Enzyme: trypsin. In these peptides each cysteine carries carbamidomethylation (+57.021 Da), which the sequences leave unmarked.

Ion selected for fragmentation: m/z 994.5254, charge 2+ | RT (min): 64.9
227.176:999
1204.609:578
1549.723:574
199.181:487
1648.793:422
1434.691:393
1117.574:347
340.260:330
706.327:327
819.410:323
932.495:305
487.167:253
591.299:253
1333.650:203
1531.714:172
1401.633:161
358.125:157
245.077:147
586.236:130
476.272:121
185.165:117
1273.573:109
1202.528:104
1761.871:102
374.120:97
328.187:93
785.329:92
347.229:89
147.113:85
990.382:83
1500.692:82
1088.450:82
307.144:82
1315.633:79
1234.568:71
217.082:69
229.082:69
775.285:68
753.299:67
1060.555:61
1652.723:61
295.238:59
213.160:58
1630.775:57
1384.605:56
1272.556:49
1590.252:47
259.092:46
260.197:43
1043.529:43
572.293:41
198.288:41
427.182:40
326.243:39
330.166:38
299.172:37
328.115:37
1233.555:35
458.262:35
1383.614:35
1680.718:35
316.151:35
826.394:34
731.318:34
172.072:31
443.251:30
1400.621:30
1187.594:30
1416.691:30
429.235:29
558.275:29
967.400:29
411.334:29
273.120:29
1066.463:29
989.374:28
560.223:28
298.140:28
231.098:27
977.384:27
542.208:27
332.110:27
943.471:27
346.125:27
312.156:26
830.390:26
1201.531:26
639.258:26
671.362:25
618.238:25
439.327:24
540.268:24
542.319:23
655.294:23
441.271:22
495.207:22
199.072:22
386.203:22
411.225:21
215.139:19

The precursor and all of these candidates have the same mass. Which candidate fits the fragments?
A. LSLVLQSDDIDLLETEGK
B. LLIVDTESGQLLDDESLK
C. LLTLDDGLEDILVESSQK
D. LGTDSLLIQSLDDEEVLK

LLIVDTESGQLLDDESLK, labeled B. Looking at matched b and y ions, we get 1 for A, 19 for B, 4 for C and 2 for D.

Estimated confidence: confident, 99%
Peak assignments:
mz,ion
147.113,y1
185.165,int(IV-CO)
199.072,int(DT-H2O)
199.181,a2
213.160,int(IV)
217.082,int(DT)
227.176,b2
231.098,int(TE)
245.077,int(DE)
260.197,y2
273.120,int(SGQ)
298.140,int(VDT-H2O)
299.172,int(GQL)
312.156,int(ESL-H2O)
316.151,int(VDT)
326.243,int(LIV)
328.115,int(DTE-H2O)
328.187,int(IVD)
330.166,int(ESL)
332.110,int(DES)
340.260,b3
346.125,int(DTE)
347.229,y3
386.203,int(SGQL)
411.334,a4
429.235,int(IVDT)
439.327,b4
441.271,int(LIVD)
458.262,y4-H2O
476.272,y4
591.299,y5
706.327,y6
819.410,y7
932.495,y8
1043.529,y9-NH3
1060.555,y9
1117.574,y10
1204.609,y11
1315.633,y12-H2O
1333.650,y12
1416.691,y13-H2O
1434.691,y13
1531.714,y14-H2O
1549.723,y14
1630.775,y15-H2O
1648.793,y15
1761.871,y16